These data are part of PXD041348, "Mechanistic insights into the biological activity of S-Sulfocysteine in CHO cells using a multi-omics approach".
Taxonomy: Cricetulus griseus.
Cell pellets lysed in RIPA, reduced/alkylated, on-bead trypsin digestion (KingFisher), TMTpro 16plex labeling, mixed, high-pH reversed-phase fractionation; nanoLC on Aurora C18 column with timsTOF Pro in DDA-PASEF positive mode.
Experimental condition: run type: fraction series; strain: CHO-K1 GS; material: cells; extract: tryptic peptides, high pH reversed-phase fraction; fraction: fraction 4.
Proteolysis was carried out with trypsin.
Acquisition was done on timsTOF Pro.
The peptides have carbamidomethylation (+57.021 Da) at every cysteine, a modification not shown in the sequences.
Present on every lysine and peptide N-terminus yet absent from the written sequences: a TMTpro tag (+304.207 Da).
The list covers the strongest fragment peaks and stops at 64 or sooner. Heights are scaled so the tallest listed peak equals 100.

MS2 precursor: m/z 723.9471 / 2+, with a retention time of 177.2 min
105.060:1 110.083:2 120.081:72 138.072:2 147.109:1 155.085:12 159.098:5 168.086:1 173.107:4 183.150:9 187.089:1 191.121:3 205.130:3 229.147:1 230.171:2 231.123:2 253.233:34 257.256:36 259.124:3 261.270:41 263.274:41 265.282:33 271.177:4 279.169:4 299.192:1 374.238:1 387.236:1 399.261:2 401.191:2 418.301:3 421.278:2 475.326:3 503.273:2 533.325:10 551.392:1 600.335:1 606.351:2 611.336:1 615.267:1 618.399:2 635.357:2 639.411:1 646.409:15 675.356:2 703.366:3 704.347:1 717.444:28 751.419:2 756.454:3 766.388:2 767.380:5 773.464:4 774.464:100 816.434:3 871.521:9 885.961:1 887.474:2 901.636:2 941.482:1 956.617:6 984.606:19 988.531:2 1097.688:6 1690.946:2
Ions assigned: 279.169 y(2) | 418.301 b(1) | 533.325 b(2) | 646.409 b(3) | 717.444 b(4) | 774.464 b(5) | 871.521 b(6) | 984.606 b(7) | 1097.688 b(8) | 756.454 b(5)-H2O | 120.081 imm. F
Putative IDs: {"LDLAGPLLAFL": "99%"}
Mods: only the fixed ones
Intensity explained: 47%
Backbone bonds with an ion: 9 of 10
Order not shown by the fragments: F10-L11